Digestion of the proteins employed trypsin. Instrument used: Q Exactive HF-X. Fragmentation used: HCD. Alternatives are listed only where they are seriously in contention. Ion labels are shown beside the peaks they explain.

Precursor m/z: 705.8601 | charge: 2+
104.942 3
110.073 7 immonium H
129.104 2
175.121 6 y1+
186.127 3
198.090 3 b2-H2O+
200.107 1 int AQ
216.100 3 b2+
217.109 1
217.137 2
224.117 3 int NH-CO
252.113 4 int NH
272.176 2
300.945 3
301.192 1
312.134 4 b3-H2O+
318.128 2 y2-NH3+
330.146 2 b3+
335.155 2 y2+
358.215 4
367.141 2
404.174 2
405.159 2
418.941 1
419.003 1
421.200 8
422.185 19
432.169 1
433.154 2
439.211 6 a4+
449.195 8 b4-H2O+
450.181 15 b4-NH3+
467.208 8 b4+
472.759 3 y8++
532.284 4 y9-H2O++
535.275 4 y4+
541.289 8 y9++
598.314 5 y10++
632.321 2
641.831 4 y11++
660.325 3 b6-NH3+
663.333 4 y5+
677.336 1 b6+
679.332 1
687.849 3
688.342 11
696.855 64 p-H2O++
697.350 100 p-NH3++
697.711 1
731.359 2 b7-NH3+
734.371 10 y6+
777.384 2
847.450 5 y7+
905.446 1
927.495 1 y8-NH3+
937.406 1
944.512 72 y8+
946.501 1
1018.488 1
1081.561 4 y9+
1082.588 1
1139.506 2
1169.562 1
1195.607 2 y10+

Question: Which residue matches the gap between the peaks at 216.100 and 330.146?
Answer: Taking the difference yields 114.046, in agreement with asparagine (N), residue mass 114.043.

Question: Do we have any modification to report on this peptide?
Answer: Yes. To report: carbamidomethylation on C11.

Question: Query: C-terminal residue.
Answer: That is arginine (R).

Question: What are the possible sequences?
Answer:
- QSNHPIAQSIC(+57.02)R - 0.90
- QSNHPIAQISC(+57.02)R - 0.10

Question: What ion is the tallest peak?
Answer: m/z 697.350 is labelled p-NH3++, which refers to the whole peptide after loss of ammonia.

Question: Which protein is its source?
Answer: Probable cadmium-transporting ATPase (pfeT, A0A2X0QCM4, Brochothrix thermosphacta), residues 365 to 376 (not unique: other genes encoding it, 1).

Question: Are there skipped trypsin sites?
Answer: No missed sites.

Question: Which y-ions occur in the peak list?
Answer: y1, y2, y4, y5, y6, y7, y8, y9, y10 and y11.